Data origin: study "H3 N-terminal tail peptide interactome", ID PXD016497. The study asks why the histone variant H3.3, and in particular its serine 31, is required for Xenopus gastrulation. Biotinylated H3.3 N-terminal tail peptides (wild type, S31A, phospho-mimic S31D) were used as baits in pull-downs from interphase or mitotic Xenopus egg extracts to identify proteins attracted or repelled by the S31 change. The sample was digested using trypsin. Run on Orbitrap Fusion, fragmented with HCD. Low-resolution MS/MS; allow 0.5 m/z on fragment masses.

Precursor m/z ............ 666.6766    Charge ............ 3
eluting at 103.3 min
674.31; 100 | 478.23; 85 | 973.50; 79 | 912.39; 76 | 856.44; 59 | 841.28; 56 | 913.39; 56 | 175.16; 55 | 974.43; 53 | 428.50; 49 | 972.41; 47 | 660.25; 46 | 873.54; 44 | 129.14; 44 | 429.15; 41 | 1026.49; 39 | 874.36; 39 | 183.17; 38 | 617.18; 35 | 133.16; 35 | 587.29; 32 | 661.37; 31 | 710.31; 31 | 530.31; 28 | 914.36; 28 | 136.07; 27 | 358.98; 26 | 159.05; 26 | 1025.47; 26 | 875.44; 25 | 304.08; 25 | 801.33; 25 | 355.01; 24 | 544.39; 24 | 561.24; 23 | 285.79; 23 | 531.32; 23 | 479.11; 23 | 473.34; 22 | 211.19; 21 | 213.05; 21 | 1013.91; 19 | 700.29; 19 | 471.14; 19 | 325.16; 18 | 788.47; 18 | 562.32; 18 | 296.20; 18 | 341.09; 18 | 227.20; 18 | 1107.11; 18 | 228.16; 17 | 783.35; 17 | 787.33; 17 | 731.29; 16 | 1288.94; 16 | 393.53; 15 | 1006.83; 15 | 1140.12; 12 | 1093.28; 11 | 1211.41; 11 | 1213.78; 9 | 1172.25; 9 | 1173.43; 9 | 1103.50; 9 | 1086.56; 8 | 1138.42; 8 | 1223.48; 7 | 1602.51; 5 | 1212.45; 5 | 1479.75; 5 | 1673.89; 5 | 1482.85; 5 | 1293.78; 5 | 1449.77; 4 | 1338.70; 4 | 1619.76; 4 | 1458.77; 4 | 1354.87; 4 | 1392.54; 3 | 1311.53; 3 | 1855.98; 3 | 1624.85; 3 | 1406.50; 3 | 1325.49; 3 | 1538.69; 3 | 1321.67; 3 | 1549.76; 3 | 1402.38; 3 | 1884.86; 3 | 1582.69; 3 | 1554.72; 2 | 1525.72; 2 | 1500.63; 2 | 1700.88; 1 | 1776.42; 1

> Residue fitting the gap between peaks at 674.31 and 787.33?
Difference 113.02, in line with leucine or isoleucine (L/I) (residue mass 113.08).

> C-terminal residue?
Arginine, symbol R.

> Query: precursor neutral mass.
Computed: 1997.008 Da. Method: (m/z − 1.00728) × 3.

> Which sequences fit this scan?
* RFAADIISVLAMTMSSER [confident, 99%]

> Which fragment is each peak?
674.31 -> b6+ | 478.23 -> y4+ | 973.50 -> b9+ | 912.39 -> y8+ | 856.44 -> b8-H2O+ | 841.28 -> y7+ | 913.39 -> y8+ 13C | 175.16 -> y1+ | 974.43 -> b9+ 13C | 129.14 -> a1+ | 710.31 -> y6+ | 1025.47 -> y9+ | 304.08 -> y2+ or b2+ | 561.24 -> b5+ | 479.11 -> y4+ 13C | 787.33 -> b7+ | 1211.41 -> y11+ | 1086.56 -> b10+ | 1212.45 -> y11+ 13C

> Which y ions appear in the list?
y1, y4, y6, y7, y8, y9 and y11.

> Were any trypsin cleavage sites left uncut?
1 left uncut: after R1.

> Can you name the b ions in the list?
b5, b6, b7, b9 and b10.